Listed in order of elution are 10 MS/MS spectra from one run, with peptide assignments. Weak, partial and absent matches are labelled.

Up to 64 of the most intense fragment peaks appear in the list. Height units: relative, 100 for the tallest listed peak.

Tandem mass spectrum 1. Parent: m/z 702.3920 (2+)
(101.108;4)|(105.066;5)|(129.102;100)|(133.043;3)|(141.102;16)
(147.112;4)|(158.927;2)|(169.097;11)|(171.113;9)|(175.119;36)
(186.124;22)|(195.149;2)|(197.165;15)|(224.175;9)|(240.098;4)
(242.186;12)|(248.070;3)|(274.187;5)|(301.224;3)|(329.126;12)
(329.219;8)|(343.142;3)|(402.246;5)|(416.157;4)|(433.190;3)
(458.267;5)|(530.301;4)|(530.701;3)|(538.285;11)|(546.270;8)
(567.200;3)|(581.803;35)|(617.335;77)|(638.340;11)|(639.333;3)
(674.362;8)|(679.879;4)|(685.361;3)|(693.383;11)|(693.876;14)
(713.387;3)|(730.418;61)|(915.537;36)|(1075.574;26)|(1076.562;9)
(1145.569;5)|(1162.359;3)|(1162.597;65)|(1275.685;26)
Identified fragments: {"101.108": "a1", "133.043": "immonium C(cam)", "175.119": "y1", "224.175": "b2-H2O", "242.186": "b2", "248.070": "internal SC(cam)", "274.187": "y2", "301.224": "a3", "329.219": "b3", "402.246": "y3", "458.267": "y7++", "530.301": "y4", "538.285": "y8++", "546.270": "internal LSC(cam)K(cam)", "581.803": "y9++", "617.335": "y5", "638.340": "y10++", "674.362": "b5", "693.383": "prec-H2O++", "693.876": "prec-NH3++", "713.387": "y6-NH3", "730.418": "y6", "915.537": "y7", "1075.574": "y8", "1145.569": "y9-NH3", "1162.597": "y9", "1275.685": "y10"}
Assignment: KLSC(cam)K(cam)ISQQVR [likely, 75%]

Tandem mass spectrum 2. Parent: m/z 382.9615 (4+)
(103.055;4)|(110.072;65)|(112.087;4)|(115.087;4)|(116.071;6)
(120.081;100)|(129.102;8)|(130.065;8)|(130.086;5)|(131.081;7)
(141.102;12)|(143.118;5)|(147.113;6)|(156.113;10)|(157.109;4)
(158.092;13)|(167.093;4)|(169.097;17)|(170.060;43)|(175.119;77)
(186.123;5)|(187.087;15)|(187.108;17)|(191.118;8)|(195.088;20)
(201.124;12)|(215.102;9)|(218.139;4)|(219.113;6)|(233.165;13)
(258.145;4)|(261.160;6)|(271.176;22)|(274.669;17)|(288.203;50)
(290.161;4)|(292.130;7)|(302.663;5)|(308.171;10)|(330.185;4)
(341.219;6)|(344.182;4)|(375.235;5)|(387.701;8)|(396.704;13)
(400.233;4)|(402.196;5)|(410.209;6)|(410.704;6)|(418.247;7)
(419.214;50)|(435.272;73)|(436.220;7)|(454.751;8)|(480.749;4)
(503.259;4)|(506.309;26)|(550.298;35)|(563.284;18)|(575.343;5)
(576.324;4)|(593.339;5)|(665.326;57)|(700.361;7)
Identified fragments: {"110.072": "immonium H", "112.087": "immonium R-NH3", "120.081": "immonium F", "157.109": "y1-H2O", "158.092": "y1-NH3", "167.093": "a2", "169.097": "internal VS-H2O", "175.119": "y1", "187.108": "internal VS", "191.118": "internal AF-CO", "195.088": "b2", "215.102": "internal DV", "218.139": "y3++", "219.113": "internal AF", "233.165": "internal FL-CO", "258.145": "internal VSA", "261.160": "internal FL", "271.176": "y2-NH3", "288.203": "y2", "290.161": "b3-H2O", "302.663": "b5-NH3++", "308.171": "b3", "402.196": "internal K(cam)TD", "410.209": "b7-H2O++", "410.704": "b7-NH3++", "418.247": "y3-NH3", "419.214": "b7++", "435.272": "y3", "454.751": "y8++", "503.259": "b9-H2O++", "506.309": "y4", "593.339": "y5"}
Assignment: HGLQK(cam)TDVSAFLR [possible, 50%]; HGLQKTD(cam)VSAFLR [unlikely, 20%]

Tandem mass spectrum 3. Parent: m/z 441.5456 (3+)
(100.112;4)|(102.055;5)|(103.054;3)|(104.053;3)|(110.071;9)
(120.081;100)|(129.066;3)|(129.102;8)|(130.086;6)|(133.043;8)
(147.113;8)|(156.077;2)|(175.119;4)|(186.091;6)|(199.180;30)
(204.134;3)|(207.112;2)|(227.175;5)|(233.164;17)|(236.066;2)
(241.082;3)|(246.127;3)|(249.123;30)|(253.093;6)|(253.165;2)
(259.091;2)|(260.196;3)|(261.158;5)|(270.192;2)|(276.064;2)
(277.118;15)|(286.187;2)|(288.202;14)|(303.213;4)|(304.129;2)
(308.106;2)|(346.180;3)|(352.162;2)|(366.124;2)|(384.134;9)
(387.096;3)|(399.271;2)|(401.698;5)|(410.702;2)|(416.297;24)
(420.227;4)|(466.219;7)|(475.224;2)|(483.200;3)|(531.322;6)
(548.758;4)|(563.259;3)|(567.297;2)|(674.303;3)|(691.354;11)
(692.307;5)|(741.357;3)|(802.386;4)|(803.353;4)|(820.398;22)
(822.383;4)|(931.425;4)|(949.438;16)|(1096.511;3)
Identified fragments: {"104.053": "immonium M", "110.071": "immonium H", "120.081": "immonium F", "129.102": "y1-H2O", "130.086": "y1-NH3", "133.043": "immonium C(cam)", "147.113": "y1", "260.196": "y2", "352.162": "internal DHV", "366.124": "b3-H2O", "384.134": "b3", "420.227": "y3", "483.200": "b4", "567.297": "y4", "741.357": "y6"}
Assignment: MDHVVSSFC(cam)IK [confident, 98%]
From protein: NACHT, LRR and PYD domains-containing protein 3 (Nlrp3, Q8R4B8) | Order not shown by the fragments: M1-H3

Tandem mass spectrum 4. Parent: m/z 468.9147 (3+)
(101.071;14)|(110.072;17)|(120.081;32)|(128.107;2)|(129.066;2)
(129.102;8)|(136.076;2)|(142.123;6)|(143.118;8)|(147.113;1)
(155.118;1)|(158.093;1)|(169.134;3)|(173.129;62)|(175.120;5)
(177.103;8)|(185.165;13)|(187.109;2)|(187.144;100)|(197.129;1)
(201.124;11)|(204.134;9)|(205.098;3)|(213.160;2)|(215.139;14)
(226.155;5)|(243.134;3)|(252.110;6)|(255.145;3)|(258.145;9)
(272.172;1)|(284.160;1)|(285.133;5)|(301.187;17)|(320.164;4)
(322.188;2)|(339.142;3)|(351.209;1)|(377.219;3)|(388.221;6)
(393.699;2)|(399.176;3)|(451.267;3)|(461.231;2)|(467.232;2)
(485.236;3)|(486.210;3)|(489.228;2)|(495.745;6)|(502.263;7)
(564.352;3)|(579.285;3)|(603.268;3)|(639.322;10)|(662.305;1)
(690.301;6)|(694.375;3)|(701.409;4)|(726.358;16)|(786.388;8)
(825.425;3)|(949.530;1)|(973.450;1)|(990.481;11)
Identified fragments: none made
Assignment: unidentified

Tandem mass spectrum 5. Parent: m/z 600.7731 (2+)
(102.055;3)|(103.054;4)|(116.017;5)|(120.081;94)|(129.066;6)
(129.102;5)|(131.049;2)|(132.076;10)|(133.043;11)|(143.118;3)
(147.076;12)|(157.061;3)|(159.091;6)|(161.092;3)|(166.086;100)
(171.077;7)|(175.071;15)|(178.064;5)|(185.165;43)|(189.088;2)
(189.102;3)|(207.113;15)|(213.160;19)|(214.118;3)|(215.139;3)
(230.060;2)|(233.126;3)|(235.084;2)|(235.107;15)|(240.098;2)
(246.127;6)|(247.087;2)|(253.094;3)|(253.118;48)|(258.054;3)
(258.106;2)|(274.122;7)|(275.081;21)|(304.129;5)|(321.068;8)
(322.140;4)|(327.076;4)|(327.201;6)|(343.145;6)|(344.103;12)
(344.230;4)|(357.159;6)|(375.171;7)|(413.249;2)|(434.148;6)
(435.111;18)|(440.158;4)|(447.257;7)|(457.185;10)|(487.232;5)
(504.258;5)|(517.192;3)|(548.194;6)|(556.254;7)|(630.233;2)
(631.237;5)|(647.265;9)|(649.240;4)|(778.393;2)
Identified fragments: {"120.081": "immonium F", "133.043": "immonium C(cam)", "147.076": "internal SS-CO", "157.061": "internal SS-H2O", "161.092": "internal TS-CO", "166.086": "y1", "171.077": "internal TS-H2O", "175.071": "internal SS", "185.165": "a2", "189.088": "internal TS", "213.160": "b2", "214.118": "internal VN", "215.139": "internal LT", "235.107": "y2-H2O", "246.127": "internal C(cam)L-CO", "247.087": "internal NC(cam)-CO", "253.118": "y2", "274.122": "internal C(cam)L", "275.081": "internal NC(cam)", "321.068": "internal C(cam)C(cam)", "322.140": "y3-H2O", "327.201": "b3", "357.159": "internal C(cam)LT-H2O", "375.171": "internal C(cam)LT", "435.111": "internal NC(cam)C(cam)", "487.232": "b4", "548.194": "internal NC(cam)C(cam)L", "630.233": "b5-NH3", "647.265": "b5"}
Assignment: LVNC(cam)C(cam)LTSSF [confident, 99%]
From protein: NACHT, LRR and PYD domains-containing protein 3 (Nlrp3, Q8R4B8) | Order not shown by the fragments: L1-V2, L6-S8

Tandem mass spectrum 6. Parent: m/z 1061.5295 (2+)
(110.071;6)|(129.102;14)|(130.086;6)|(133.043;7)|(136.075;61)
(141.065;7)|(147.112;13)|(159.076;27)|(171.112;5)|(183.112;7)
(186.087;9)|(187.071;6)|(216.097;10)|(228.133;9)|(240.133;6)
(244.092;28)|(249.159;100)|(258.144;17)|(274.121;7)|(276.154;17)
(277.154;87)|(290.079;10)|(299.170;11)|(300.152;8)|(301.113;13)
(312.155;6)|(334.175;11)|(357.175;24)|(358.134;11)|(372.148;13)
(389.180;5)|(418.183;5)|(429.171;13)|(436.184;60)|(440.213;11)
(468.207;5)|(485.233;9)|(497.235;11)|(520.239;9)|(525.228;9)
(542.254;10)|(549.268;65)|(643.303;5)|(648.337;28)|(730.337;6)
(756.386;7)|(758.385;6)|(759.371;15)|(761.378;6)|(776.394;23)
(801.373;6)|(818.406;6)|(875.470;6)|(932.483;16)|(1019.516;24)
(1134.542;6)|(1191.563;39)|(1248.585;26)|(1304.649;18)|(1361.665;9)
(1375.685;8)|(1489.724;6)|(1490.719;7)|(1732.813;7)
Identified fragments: {"129.102": "y1-H2O", "130.086": "y1-NH3", "133.043": "immonium C(cam)", "136.075": "immonium Y", "147.112": "y1", "171.112": "internal IG", "186.087": "internal NA", "216.097": "internal GE(cam)-CO", "228.133": "internal VQ", "244.092": "internal GE(cam)", "249.159": "a2", "258.144": "y2-H2O", "274.121": "internal LC(cam)", "276.154": "y2", "277.154": "b2", "290.079": "internal C(cam)E", "299.170": "internal NAL", "301.113": "internal E(cam)N", "334.175": "internal YIG", "357.175": "internal IGE(cam)", "358.134": "internal GE(cam)N", "372.148": "internal E(cam)NA", "429.171": "internal GE(cam)NA", "436.184": "y3", "485.233": "internal E(cam)NAL", "520.239": "internal YIGE(cam)", "549.268": "y4", "648.337": "y5", "730.337": "b6-NH3", "758.385": "y6-H2O", "759.371": "y6-NH3", "776.394": "y6", "801.373": "b7-NH3", "818.406": "b7", "875.470": "y7", "932.483": "y8", "1019.516": "y9", "1134.542": "y10", "1191.563": "y11", "1304.649": "y12", "1375.685": "y13", "1489.724": "y14", "1490.719": "y14 isotope", "1732.813": "y16"}
Assignment: LYIGE(cam)NALGDSGVQVLC(cam)EK [likely, 75%]

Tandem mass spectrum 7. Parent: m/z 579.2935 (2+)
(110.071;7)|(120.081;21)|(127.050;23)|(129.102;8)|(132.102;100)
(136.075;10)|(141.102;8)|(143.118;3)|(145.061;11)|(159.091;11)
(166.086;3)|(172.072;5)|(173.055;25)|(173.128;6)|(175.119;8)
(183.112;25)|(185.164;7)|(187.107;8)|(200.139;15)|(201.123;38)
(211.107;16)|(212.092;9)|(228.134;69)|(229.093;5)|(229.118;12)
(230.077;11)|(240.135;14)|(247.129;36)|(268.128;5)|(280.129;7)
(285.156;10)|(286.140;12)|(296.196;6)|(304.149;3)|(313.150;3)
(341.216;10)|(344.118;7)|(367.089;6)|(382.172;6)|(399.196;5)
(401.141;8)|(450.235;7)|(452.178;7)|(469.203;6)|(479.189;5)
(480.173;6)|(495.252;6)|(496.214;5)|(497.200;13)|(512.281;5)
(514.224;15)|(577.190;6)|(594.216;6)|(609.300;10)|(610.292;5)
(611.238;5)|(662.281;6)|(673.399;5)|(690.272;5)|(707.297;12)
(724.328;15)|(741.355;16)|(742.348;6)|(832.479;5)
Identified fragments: {"132.102": "y1", "145.061": "internal GD-CO", "172.072": "internal GN", "173.055": "internal GD", "200.139": "a2", "211.107": "b2-NH3", "228.134": "b2", "229.093": "internal NN", "229.118": "y2-H2O", "230.077": "internal ND", "247.129": "y2", "285.156": "internal NLG", "286.140": "y3-H2O", "304.149": "y3", "341.216": "b3", "344.118": "internal NND", "399.196": "internal NLGN", "401.141": "internal GNND", "495.252": "b5-NH3", "512.281": "b5", "609.300": "b6-NH3", "724.328": "b7-NH3", "741.355": "b7"}
Assignment: LNLGNNDLGDL [confident, 99%]
From protein: NACHT, LRR and PYD domains-containing protein 3 (Nlrp3, Q8R4B8) | Order not shown by the fragments: L1-N2, G4-N5, N6-D7

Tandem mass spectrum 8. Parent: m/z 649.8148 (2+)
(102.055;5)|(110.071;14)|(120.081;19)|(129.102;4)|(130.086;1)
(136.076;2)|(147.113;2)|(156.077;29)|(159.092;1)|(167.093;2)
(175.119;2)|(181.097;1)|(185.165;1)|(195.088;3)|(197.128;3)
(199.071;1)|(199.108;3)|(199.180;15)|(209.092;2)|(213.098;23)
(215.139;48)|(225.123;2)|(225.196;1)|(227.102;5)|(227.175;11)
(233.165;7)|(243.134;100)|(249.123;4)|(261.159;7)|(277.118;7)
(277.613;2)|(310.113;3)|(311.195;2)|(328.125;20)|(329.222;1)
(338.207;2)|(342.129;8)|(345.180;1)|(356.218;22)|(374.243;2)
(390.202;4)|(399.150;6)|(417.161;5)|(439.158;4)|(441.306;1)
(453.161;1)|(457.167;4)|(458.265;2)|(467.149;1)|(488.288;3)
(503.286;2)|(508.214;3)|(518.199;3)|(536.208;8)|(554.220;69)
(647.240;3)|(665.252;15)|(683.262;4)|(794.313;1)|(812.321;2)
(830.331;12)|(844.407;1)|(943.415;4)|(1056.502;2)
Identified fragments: {"102.055": "immonium E", "110.071": "immonium H", "120.081": "immonium F", "156.077": "y1", "195.088": "y2-H2O", "199.108": "internal EP-CO", "199.180": "internal LL-CO", "209.092": "internal EP-H2O", "213.098": "y2", "215.139": "a2", "225.123": "b2-H2O", "227.102": "internal EP", "227.175": "internal LL", "233.165": "internal LF-CO", "243.134": "b2", "249.123": "internal FE-CO", "261.159": "internal LF", "277.118": "internal FE", "277.613": "y5++", "310.113": "y3-H2O", "328.125": "y3", "338.207": "b3-H2O", "342.129": "internal PED", "356.218": "b3", "374.243": "internal LLF", "390.202": "internal LFE", "399.150": "internal PEDG", "439.158": "y4-H2O", "457.167": "y4", "503.286": "internal ELLF", "536.208": "y5-H2O", "554.220": "y5", "665.252": "y6-H2O", "683.262": "y6", "812.321": "y7-H2O", "830.331": "y7", "943.415": "y8", "1056.502": "y9"}
Assignment: LELLFEPEDGH [confident, 99%]
From protein: NACHT, LRR and PYD domains-containing protein 3 (Nlrp3, Q8R4B8) | Order not shown by the fragments: L1-E2

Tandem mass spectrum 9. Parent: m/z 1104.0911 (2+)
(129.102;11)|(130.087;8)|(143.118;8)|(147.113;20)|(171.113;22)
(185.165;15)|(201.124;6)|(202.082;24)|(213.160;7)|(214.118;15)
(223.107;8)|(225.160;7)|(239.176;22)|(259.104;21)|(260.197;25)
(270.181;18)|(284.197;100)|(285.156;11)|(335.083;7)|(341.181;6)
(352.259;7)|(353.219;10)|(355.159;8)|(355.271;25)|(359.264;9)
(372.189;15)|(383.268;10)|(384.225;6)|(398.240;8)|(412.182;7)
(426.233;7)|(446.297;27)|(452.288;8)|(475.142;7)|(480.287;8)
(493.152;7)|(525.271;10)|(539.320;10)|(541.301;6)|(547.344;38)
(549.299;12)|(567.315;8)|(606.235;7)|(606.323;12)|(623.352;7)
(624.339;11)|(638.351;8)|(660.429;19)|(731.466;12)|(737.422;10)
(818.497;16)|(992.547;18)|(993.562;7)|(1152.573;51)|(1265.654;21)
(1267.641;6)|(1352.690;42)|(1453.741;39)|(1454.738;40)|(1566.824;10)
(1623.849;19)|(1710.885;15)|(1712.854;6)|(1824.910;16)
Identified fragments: {"129.102": "y1-H2O", "130.087": "y1-NH3", "143.118": "a2", "147.113": "y1", "171.113": "b2", "185.165": "internal LV-CO", "201.124": "internal SI", "202.082": "internal NS", "213.160": "internal LV", "214.118": "internal VN", "259.104": "internal NSG", "260.197": "y2", "270.181": "internal GLV", "284.197": "b3", "335.083": "internal C(cam)C(pam)", "355.271": "a4", "359.264": "y3", "372.189": "internal NSGL", "383.268": "b4", "384.225": "internal GLVN", "446.297": "y4", "480.287": "b5-NH3", "493.152": "internal C(cam)C(pam)SA", "547.344": "y5", "567.315": "b6-NH3", "623.352": "b7-H2O", "624.339": "b7-NH3", "660.429": "y6", "731.466": "y7", "737.422": "b8-NH3", "818.497": "y8", "992.547": "y9", "1152.573": "y10", "1265.654": "y11", "1352.690": "y12", "1453.741": "y13", "1454.738": "y13 isotope", "1566.824": "y14", "1623.849": "y15", "1710.885": "y16", "1824.910": "y17"}
Assignment: LGLVNSGLTSIC(cam)C(pam)SALTSVLK [probable, 90%]
From protein: NACHT, LRR and PYD domains-containing protein 3 (Nlrp3, Q8R4B8) | Order not shown by the fragments: L1-G2

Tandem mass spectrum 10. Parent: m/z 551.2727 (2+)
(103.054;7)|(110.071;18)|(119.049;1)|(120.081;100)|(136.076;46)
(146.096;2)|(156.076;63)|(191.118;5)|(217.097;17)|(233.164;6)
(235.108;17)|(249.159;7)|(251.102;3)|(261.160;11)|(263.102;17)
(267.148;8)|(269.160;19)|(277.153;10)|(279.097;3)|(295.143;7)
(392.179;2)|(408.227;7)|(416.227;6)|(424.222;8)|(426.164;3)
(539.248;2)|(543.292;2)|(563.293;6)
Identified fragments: {"110.071": "immonium H", "120.081": "immonium F", "136.076": "immonium Y", "156.076": "y1", "233.164": "internal LF-CO", "235.108": "a2", "249.159": "internal YL-CO", "251.102": "internal DY-CO", "261.160": "internal LF", "263.102": "b2", "267.148": "internal FF-CO", "269.160": "y2", "277.153": "internal YL", "279.097": "internal DY", "295.143": "internal FF", "392.179": "internal DYL", "408.227": "internal LFF", "416.227": "y3", "424.222": "internal YLF", "426.164": "b3", "539.248": "b4", "563.293": "y4"}
Assignment: FDYLFFIH [confident, 99%]
From protein: NACHT, LRR and PYD domains-containing protein 3 (Nlrp3, Q8R4B8) | Order not shown by the fragments: F1-D2

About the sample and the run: The biological material was derived from Mus musculus. Enzyme: trypsin. Acquisition: HCD on Q Exactive HF.